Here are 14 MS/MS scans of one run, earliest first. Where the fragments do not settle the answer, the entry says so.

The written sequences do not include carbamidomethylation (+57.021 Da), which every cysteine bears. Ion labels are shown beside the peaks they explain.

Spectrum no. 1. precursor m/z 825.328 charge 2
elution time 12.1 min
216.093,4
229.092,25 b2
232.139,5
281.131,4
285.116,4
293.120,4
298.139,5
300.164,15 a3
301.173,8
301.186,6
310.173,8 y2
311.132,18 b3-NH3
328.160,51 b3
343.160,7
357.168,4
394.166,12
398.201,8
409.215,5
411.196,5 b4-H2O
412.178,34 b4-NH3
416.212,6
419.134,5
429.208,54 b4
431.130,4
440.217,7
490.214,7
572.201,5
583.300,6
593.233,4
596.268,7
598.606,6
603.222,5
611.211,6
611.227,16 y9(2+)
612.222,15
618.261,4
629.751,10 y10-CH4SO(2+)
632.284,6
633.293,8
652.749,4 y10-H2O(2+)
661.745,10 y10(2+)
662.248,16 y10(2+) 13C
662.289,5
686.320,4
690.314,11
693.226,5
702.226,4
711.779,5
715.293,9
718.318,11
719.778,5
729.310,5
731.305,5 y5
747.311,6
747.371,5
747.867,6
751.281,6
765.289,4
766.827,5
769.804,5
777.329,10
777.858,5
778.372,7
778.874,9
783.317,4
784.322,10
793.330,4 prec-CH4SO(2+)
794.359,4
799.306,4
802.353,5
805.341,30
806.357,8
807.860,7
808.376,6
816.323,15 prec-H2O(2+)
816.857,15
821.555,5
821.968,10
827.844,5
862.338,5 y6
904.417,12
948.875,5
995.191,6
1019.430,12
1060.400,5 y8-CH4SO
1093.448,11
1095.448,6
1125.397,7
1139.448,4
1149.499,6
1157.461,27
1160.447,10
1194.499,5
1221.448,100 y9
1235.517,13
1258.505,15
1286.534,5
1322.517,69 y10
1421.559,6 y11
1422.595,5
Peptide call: NNVTPDM(ox)MEEM(diox)YK
Est. probability: 0.45
Not ruled out: NNVTPDM(ox)M(diox)EEMYK (0.30); NNVTPDMM(ox)EEM(diox)YK (0.10)

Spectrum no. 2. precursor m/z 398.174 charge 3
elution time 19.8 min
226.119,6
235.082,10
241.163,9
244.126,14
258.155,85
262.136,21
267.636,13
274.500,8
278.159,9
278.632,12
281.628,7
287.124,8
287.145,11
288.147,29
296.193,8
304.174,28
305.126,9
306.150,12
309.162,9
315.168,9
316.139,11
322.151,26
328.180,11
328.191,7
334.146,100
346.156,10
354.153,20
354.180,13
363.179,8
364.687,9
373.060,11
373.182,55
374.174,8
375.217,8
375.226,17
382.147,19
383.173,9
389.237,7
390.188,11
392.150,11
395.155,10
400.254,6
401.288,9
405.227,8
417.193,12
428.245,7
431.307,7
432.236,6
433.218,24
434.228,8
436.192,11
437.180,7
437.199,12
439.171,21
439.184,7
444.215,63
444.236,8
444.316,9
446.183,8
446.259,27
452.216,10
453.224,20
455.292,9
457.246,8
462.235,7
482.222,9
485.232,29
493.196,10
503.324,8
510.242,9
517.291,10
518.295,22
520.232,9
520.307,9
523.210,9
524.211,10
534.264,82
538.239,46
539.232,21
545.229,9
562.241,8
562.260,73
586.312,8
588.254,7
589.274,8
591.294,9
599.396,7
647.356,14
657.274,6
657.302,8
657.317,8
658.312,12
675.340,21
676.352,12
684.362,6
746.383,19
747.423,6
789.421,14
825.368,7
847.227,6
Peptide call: not identified

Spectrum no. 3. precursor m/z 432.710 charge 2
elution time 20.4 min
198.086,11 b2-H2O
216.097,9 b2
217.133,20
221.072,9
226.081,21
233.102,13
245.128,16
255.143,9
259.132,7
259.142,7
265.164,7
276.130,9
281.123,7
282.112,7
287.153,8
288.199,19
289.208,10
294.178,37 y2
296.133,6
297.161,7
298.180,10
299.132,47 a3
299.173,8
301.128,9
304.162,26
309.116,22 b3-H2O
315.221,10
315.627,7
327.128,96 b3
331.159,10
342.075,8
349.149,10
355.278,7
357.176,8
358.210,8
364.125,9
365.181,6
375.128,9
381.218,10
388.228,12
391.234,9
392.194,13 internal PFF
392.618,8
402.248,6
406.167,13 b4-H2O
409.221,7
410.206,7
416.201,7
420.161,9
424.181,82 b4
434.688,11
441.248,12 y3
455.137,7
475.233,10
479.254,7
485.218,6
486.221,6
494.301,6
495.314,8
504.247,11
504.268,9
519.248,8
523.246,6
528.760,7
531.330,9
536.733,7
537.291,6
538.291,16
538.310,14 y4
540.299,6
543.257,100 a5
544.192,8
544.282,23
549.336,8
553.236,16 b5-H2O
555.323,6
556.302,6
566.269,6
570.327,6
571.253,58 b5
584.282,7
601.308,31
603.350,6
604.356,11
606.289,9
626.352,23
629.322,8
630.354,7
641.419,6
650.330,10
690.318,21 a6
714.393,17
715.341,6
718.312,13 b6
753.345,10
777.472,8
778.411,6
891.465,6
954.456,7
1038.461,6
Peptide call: QSE(-h2o)PFFK
Est. probability: 0.70
Not ruled out: QS(-h2o)EPFFK (0.10)

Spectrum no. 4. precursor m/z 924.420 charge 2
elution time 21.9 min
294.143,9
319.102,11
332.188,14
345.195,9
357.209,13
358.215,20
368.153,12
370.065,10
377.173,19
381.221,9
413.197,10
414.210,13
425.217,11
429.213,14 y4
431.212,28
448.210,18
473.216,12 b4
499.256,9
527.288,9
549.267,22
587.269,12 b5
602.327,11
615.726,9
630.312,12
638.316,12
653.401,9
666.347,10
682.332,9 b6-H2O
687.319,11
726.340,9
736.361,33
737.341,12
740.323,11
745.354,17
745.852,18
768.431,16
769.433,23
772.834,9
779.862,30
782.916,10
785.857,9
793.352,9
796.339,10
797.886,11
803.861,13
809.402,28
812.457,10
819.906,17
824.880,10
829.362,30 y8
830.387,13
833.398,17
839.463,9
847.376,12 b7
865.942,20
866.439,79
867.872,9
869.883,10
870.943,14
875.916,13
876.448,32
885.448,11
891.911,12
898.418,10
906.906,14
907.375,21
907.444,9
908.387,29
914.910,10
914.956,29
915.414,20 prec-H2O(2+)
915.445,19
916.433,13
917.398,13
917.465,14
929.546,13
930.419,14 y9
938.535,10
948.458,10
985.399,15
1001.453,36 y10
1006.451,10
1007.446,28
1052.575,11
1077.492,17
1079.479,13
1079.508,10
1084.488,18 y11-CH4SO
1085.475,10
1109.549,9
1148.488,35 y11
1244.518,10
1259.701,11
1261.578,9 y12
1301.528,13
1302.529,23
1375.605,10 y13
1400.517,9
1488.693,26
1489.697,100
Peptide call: EITENLM(ox)ATGDLDQD(-h2o)GK
Est. probability: 0.25
Not ruled out: EITENLM(ox)ATGD(-h2o)LDQDGK (0.05); EITENLM(ox)ATGDLD(-h2o)QDGK (0.05)

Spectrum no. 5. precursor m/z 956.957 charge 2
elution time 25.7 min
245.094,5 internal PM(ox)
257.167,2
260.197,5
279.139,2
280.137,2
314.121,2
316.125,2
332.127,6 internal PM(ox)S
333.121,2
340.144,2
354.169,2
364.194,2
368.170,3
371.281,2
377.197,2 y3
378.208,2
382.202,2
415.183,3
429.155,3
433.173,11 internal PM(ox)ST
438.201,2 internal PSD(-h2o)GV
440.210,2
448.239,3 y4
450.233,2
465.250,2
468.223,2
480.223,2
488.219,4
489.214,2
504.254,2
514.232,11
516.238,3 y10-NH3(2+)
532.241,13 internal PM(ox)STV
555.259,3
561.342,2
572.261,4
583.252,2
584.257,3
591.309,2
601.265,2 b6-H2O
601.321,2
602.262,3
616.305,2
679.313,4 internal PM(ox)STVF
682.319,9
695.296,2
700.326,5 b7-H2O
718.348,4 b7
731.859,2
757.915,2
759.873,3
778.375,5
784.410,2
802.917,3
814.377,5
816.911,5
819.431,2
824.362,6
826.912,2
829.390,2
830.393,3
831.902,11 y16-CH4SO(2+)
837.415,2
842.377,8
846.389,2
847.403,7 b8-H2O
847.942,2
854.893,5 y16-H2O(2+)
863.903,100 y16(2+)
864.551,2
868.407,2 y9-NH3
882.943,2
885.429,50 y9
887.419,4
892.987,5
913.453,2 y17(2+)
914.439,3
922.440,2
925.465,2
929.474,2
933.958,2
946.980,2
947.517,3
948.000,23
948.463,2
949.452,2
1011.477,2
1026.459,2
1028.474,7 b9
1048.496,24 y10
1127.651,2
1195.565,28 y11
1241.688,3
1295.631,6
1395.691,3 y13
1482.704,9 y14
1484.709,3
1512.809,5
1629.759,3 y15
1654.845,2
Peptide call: SVPM(ox)STVFYPSD(-h2o)GVATEK
Est. probability: 0.55
Not ruled out: SVPM(ox)STVFYPS(-h2o)DGVATEK (0.30)

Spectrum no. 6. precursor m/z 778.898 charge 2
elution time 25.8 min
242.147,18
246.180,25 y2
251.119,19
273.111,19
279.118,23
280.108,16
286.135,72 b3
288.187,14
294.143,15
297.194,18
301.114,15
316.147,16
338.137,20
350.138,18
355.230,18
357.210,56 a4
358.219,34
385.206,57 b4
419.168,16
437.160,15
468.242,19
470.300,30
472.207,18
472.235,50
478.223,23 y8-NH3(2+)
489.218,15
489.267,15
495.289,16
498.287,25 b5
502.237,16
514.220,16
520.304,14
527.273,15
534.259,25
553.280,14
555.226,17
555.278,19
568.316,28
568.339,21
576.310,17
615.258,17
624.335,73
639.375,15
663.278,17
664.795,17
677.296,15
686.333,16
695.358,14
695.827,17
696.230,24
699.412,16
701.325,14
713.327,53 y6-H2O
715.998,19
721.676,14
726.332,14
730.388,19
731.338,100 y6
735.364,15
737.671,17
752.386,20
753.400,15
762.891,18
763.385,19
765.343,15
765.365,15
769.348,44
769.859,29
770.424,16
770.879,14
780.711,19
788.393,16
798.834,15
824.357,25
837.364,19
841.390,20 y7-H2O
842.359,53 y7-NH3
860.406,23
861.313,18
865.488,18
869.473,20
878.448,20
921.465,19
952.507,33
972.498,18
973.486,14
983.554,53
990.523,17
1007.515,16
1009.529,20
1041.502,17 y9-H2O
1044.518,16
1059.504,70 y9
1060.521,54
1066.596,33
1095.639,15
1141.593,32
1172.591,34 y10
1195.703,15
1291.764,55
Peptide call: LGDVISIQP(ox)CPDVK
Est. probability: 0.20
Not ruled out: LGDVISIQPCP(ox)DVK (0.20)

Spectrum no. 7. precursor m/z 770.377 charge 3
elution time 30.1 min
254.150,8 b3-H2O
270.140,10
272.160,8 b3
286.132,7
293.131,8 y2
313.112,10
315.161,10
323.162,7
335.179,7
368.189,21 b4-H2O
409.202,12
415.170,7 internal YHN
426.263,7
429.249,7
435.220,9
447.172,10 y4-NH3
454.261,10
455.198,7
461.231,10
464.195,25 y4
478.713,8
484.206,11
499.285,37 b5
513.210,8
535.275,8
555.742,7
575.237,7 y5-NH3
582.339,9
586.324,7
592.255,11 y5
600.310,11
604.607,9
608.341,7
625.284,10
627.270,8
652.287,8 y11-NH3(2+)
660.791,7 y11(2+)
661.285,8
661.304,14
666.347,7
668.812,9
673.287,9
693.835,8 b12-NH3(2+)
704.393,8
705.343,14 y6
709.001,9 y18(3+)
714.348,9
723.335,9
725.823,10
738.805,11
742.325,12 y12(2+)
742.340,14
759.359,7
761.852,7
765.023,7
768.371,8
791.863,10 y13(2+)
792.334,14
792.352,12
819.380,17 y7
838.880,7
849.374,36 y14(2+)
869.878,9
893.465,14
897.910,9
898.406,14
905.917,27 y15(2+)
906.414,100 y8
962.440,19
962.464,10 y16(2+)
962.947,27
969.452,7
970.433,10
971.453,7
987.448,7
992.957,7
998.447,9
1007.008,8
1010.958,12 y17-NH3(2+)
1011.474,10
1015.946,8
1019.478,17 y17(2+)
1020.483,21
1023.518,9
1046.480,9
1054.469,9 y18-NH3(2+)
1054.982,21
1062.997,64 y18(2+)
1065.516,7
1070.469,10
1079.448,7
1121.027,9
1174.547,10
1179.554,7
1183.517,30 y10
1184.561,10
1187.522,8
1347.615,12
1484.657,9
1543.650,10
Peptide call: ALSNLIDVYHNYSNIQGNHH
Est. probability: 0.99
Not ruled out: none found
Calculated monoisotopic mass: 2308.0985 Da | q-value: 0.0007

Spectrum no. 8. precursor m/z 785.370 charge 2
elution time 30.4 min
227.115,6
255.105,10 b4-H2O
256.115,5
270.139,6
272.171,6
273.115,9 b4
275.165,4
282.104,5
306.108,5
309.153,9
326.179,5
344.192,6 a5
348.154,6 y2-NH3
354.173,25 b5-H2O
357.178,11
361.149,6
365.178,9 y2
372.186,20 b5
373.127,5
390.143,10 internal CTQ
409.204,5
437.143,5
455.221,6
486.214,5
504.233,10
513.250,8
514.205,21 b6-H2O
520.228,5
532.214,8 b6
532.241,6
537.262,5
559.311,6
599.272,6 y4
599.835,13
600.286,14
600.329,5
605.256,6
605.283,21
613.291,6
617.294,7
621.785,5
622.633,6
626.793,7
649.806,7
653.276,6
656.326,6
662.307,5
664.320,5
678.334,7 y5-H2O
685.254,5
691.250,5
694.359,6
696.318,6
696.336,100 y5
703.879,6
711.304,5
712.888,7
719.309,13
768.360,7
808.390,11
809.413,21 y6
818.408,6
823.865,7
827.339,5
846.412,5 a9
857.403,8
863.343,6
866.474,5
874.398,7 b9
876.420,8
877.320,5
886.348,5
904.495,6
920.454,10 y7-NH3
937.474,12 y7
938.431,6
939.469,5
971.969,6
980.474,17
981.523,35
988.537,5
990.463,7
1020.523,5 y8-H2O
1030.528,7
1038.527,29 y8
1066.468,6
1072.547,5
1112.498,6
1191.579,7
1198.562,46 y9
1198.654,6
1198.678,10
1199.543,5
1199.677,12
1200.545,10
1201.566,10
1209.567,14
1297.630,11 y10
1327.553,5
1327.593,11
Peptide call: GGGTVCTQLPSFW(diox)K
Est. probability: 0.90
Not ruled out: none found
Calculated monoisotopic mass: 1568.7293 Da | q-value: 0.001

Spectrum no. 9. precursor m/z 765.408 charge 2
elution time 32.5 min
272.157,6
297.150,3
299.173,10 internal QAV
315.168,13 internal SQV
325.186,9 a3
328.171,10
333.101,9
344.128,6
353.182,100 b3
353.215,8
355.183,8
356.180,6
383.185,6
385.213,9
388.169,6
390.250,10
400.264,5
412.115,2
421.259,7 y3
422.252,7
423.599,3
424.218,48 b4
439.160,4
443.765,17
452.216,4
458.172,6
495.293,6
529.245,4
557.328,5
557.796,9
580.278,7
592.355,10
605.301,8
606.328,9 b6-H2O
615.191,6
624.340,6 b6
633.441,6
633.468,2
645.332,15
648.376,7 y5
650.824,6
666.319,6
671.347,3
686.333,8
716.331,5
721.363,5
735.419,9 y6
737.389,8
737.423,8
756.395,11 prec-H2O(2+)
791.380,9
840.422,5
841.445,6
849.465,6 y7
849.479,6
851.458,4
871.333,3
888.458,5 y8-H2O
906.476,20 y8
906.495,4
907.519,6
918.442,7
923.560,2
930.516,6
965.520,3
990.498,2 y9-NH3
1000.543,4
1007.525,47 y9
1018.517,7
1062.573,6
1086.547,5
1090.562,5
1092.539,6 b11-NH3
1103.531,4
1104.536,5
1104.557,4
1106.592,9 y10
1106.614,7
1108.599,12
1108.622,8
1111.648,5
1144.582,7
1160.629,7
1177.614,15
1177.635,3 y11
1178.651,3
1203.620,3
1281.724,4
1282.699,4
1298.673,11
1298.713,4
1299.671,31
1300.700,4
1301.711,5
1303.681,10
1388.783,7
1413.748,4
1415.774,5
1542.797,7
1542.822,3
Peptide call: (pyro)-EIQAVTGNSQVFVR
Est. probability: 0.75
Not ruled out: none found

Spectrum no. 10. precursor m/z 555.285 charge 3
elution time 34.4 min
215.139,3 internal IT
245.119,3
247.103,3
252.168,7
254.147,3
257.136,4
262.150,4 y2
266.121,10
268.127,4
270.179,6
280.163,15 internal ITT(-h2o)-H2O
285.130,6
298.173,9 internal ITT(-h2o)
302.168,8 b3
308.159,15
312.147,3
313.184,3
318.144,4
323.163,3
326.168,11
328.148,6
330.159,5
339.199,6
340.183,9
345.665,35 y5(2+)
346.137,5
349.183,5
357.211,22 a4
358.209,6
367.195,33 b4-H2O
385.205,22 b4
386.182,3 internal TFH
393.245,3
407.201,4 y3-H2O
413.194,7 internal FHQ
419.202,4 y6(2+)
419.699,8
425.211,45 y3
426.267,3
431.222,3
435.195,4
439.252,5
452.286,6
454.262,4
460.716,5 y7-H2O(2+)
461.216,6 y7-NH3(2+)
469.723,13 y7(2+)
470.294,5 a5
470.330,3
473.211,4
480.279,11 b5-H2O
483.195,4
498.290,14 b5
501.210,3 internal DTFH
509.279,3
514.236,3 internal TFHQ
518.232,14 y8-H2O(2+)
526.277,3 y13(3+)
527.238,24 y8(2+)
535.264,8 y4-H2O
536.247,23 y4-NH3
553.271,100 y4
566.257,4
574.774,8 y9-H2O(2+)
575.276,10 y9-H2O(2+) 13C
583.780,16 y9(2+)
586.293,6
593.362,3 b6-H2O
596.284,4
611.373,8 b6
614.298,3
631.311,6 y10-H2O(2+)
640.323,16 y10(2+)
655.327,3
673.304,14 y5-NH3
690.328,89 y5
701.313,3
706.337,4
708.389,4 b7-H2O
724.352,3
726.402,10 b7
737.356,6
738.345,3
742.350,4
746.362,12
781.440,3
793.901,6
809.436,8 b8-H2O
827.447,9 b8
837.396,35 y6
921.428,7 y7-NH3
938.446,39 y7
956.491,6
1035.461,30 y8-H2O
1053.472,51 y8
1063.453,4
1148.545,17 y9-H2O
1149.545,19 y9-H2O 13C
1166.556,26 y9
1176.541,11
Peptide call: SITT(-h2o)IIDTFHQYSR
Est. probability: 0.70
Not ruled out: SIT(-h2o)TIIDTFHQYSR (0.10); S(-h2o)ITTIIDTFHQYSR (0.05)

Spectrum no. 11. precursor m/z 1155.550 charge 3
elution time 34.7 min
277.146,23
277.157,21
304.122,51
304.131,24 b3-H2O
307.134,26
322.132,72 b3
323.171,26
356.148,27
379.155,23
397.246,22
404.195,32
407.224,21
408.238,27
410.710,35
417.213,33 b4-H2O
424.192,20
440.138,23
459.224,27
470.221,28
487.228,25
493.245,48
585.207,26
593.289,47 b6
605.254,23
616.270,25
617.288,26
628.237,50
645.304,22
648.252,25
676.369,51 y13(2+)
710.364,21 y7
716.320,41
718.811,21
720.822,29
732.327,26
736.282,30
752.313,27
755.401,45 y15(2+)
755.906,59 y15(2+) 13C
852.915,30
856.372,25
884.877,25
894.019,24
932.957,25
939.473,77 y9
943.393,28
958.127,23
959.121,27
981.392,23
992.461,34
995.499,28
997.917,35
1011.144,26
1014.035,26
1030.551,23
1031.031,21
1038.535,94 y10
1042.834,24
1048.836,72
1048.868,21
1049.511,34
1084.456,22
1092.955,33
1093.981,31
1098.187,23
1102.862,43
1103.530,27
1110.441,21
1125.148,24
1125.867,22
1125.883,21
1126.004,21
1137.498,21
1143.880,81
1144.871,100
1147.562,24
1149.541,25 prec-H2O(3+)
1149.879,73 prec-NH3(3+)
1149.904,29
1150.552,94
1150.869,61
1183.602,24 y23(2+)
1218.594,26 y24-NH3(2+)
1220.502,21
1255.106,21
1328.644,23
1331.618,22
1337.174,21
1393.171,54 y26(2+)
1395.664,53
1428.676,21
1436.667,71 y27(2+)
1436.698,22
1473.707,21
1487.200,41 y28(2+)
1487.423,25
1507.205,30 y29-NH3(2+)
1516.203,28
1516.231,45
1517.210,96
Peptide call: ASYIGTSNW(diox)SGSYFTETAGTSLLVTQNGHGGLR
Est. probability: 0.30
Not ruled out: none found

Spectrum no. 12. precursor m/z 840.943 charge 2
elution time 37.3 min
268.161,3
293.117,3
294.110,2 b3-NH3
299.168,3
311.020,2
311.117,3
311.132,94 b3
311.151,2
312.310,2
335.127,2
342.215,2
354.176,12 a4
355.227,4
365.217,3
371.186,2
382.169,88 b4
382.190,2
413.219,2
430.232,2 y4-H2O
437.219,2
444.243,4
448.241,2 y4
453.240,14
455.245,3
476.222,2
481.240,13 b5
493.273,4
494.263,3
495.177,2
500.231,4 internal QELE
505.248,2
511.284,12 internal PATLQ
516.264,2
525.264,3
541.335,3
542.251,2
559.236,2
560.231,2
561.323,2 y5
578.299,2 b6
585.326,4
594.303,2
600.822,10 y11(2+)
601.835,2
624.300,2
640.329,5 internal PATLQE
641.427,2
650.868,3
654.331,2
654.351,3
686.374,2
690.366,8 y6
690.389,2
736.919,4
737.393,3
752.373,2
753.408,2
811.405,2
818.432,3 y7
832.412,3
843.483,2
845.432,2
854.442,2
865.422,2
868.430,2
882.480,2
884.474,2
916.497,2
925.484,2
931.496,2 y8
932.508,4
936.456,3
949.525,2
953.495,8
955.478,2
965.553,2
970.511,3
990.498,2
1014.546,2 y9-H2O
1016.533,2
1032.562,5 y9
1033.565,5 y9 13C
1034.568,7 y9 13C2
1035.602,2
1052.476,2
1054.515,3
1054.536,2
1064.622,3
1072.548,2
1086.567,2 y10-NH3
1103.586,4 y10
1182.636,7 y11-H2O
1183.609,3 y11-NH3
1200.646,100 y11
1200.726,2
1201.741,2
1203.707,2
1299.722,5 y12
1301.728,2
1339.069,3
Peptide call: (pyro)-EAQAVPATLQELEATK
Est. probability: 0.75
Not ruled out: none found

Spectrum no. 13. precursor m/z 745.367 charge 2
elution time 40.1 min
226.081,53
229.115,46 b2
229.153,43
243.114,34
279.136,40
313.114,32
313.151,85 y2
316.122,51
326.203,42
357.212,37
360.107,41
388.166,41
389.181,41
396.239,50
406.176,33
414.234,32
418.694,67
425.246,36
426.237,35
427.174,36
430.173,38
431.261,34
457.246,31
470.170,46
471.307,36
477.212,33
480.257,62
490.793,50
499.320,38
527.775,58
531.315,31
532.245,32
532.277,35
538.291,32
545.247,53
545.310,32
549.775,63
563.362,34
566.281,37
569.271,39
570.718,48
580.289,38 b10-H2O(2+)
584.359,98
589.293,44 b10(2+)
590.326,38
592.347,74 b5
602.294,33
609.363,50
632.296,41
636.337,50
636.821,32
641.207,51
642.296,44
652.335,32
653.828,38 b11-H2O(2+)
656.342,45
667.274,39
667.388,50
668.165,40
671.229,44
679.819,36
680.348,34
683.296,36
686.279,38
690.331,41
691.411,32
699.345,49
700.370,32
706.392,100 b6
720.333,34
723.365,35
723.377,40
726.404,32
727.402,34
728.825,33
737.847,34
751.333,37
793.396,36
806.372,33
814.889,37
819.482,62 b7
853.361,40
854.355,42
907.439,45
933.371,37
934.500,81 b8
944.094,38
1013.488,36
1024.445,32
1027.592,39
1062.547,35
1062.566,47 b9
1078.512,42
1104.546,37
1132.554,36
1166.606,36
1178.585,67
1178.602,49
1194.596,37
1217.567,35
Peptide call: VELLHNIDQDFF
Est. probability: 0.65
Not ruled out: none found

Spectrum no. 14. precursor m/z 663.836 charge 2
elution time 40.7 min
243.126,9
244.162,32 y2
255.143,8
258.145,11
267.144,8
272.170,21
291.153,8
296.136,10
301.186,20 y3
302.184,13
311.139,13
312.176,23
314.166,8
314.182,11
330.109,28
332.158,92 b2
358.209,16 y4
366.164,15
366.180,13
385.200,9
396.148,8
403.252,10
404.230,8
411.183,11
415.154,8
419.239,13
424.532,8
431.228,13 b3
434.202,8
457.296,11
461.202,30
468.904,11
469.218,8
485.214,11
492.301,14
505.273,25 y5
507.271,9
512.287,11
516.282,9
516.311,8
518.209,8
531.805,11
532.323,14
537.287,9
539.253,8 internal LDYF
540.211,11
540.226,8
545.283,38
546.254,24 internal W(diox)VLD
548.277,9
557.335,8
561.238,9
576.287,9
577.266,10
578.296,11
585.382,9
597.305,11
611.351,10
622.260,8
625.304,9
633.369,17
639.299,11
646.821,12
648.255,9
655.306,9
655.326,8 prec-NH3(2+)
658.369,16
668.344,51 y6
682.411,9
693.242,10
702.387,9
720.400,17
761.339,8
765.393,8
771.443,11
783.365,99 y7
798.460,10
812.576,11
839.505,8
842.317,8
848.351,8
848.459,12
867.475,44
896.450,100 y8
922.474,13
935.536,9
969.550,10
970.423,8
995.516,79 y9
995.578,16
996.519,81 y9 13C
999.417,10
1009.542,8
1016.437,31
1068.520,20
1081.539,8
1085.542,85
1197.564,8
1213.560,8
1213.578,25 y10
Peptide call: IW(diox)VLDYFGGPK
Est. probability: 0.90
Not ruled out: none found
Calculated monoisotopic mass: 1325.6656 Da | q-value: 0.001

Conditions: The sample analysed here came from Mus musculus. The sample: material: spleen macrophages; health: beta-thalassemia; genotype: Hbbth3/+ (heterozygous beta1/beta2 globin deletion). Digestion protease: trypsin. Data were collected on timsTOF Pro 2.